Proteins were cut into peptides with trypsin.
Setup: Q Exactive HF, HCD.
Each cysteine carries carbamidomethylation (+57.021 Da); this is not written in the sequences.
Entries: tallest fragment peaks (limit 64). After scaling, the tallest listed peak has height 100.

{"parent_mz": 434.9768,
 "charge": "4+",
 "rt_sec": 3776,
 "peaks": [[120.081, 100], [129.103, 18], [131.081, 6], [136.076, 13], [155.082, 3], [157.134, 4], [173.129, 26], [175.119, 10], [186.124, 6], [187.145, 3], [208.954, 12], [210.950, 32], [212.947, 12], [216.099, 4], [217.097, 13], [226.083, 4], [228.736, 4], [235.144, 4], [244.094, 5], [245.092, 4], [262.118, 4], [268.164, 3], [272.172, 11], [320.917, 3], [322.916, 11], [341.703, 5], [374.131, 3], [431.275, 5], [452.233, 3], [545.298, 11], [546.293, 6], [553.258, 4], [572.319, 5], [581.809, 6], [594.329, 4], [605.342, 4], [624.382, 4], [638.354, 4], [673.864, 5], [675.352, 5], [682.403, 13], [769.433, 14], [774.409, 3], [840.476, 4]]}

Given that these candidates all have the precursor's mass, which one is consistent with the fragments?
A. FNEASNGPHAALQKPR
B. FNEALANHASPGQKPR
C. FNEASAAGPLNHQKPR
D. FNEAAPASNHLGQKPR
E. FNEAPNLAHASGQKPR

B fits best.

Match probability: 99%
Assigned peaks:
175.12  y1
272.17  y2
682.40  y6
341.70  y6++
769.43  y7
840.48  y8
546.29  y10++
581.81  y11++
638.35  y12++
673.86  y13++
262.12  b2
245.09  b2-NH3
374.13  b3-NH3
155.08  PG internal
216.10  NE-CO internal
226.08  NE-H2O internal
244.09  NE internal
120.08  imm F